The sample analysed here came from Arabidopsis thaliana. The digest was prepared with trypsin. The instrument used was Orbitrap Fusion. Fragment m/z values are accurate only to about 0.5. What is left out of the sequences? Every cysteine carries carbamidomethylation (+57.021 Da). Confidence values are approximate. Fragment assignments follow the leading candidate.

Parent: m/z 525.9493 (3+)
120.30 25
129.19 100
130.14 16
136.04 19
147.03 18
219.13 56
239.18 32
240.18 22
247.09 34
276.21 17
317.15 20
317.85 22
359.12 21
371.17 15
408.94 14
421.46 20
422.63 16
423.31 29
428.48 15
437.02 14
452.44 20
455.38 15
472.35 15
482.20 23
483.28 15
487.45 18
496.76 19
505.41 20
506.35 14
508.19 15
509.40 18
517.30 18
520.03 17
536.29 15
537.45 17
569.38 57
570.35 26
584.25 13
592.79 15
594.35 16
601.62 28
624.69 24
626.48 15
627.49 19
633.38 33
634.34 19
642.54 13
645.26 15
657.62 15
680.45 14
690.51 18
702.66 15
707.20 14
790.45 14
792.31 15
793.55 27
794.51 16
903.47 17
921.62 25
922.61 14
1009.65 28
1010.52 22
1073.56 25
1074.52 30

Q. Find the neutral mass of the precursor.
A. (m/z − 1.00728) × 3 = 1574.826 Da.

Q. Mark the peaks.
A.
y3 +TM(+15.99)R: 423.31
y4 +L: 536.29
y5 +P: 633.38
y6 +G: 690.51
y10: 1073.56
y10^2: 537.45
y11^2 +K: 601.62
b2 +VF: 247.09
b9^2: 472.35
a2: 219.13
imm(F): 120.30

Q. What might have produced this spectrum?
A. VFQKPANTGPLTM(+15.99)R, probability 0.99